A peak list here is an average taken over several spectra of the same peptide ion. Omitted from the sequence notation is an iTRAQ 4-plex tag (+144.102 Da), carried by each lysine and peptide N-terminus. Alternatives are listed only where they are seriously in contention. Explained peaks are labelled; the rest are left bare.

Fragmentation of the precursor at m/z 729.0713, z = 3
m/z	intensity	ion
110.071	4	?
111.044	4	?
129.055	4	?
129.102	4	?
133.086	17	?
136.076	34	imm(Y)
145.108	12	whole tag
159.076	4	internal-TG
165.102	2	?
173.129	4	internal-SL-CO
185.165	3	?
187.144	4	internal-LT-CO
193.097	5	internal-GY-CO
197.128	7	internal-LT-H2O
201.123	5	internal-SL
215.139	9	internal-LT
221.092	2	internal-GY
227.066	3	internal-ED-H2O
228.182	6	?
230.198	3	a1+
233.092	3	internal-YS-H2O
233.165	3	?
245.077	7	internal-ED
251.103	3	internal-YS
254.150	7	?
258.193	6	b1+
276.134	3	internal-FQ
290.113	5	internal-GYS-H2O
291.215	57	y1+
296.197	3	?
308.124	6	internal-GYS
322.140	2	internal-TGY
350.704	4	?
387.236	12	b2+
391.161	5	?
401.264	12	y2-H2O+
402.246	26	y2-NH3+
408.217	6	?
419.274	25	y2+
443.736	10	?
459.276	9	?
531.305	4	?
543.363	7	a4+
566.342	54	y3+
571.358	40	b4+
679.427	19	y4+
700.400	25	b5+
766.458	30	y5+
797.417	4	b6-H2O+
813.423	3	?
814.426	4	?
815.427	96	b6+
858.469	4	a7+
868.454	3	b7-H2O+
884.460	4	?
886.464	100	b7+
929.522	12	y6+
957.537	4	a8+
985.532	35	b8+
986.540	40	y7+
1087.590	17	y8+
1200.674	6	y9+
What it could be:
1. LEALEDAVLTGYSLFQK: 0.99
Modifications: only the fixed ones
Chemical formula: C95[13C]6H161N21[15N]2O30
Source protein: Merozoite surface protein 1 (MSP1, Q8I0U8)
Location: 32-48

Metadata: The specimen is from Plasmodium falciparum. MS2 fragmentation method: HCD.